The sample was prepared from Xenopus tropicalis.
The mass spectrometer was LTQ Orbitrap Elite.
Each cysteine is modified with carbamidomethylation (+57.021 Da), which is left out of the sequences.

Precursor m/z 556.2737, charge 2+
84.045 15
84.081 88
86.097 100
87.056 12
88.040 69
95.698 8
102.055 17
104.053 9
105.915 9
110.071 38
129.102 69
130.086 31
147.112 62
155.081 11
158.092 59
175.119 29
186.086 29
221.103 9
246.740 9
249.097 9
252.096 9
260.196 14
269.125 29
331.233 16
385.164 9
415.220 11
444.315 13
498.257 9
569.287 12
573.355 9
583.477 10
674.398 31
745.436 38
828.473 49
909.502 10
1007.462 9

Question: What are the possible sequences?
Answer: NAT(+79.97)ATEIALK (confident, 99%)

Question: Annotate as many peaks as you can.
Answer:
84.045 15 Imm-E-H2O
84.081 88 Imm-K-NH3
86.097 100 Imm-L/I
87.056 12 a1
88.040 69 unassigned
95.698 8 unassigned
102.055 17 Imm-E
104.053 9 unassigned
105.915 9 unassigned
110.071 38 unassigned
129.102 69 y1-H2O
130.086 31 y1-NH3
147.112 62 y1
155.081 11 unassigned
158.092 59 a2
175.119 29 unassigned
186.086 29 b2
221.103 9 unassigned
246.740 9 unassigned
249.097 9 unassigned
252.096 9 unassigned
260.196 14 y2
269.125 29 b3-H3PO4
331.233 16 y3
385.164 9 unassigned
415.220 11 int. ATEI
444.315 13 y4
498.257 9 unassigned
569.287 12 unassigned
573.355 9 y5
583.477 10 unassigned
674.398 31 y6
745.436 38 y7
828.473 49 y8-H3PO4
909.502 10 unassigned
1007.462 9 unassigned